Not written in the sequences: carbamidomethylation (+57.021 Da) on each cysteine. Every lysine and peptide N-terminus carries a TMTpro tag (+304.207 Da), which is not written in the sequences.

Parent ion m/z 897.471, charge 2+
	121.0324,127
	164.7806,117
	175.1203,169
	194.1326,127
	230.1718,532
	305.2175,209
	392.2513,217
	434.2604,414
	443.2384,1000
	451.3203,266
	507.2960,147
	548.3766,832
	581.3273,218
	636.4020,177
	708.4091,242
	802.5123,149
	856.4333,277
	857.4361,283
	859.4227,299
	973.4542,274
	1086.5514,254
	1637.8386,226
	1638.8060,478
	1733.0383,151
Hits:
- EFYDNLCPK	fairly high, 90%
Mods: only the fixed ones; Elemental formula: C69[13C]14H126N14[15N]4O23S; Theoretical neutral mass: 1792.9315 Da; Cleavages seen: 6 of 8; Source protein: Active breakpoint cluster region-related protein (Abr, Q5SSL4); Residues: 152-160; Species: Mus musculus
Fragment ions:
- tag ion, 305.2175
- b1, 434.2604
- y1, 451.3203
- y2, 548.3766
- b2, 581.3273
- y3, 708.4091
- b4, 859.4227
- b6, 1086.5514

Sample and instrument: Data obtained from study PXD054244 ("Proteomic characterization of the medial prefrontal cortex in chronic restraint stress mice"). In terms of species, the sample is from Mus musculus. The sample: material: medial prefrontal cortex. The digestion used trypsin. Mass spectrometer used: Orbitrap Fusion Lumos.